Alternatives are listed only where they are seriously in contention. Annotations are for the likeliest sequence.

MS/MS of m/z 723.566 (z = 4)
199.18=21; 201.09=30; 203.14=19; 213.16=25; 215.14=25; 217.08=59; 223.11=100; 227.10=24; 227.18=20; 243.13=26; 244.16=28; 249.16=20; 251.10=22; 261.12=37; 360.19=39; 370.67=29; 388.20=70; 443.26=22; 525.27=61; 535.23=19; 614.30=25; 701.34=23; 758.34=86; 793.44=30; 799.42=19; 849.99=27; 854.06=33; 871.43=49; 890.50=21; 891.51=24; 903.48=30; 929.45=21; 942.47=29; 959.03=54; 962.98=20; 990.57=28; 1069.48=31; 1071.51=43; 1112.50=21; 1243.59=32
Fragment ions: nothing assigned
Proposed sequence: no confident match
Measured neutral mass: 2890.235 Da

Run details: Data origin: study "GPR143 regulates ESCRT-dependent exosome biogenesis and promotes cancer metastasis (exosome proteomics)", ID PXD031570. The biological material was derived from Homo sapiens. Recorded for this sample: strain: MCF7; material: exosomes. Mass spectrometer used: Q Exactive.